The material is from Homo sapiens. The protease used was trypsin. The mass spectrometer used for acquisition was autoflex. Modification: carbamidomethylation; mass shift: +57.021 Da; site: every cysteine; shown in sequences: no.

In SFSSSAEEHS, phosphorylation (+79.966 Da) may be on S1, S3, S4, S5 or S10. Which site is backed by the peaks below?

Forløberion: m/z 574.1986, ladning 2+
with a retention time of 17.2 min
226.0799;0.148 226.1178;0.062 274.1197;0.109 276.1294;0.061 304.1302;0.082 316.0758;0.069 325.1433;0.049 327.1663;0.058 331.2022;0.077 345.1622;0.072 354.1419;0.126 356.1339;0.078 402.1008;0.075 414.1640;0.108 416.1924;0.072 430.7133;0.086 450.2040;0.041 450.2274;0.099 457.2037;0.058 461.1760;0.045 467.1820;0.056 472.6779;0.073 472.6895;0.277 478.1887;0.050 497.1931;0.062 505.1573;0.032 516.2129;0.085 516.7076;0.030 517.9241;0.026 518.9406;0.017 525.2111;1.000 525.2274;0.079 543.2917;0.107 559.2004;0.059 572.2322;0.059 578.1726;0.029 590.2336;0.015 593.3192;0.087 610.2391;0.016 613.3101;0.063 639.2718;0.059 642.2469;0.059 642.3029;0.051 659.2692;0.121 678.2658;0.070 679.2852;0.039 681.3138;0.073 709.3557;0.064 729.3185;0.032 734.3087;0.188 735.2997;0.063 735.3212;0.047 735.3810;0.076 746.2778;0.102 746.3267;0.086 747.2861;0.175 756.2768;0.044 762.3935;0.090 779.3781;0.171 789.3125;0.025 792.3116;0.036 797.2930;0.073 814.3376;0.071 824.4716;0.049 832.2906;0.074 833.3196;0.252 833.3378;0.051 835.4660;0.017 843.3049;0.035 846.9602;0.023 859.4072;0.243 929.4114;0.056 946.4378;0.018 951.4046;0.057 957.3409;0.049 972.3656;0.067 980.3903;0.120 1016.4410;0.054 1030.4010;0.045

A modification at S1 accounts for y8 at 833.3196 and y9 at 980.3903, whereas one at S3 does not. Modification at S1 explains y7 at 746.2778, y8 at 833.3196 and y9 at 980.3903; modification at S4 does not. S1 accounts for y6 at 659.2692, y8 at 833.3196 and y9 at 980.3903, which S5 cannot do. Localized to S1: S[Phospho]FSSSAEEHS.

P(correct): 99%
Explained peaks: y5 = 572.23; y6 +S = 659.27; y7 +S = 746.28; y8 +S = 833.32; y9 +F = 980.39; b3 +S[Phospho]FS = 402.10; y3-H2O = 354.14; b3-H3PO4 = 304.13; b5-H3PO4 = 478.19; b7-H3PO4 = 678.27; b9-H3PO4^2 = 472.69; precursor-H3PO4^2 = 525.21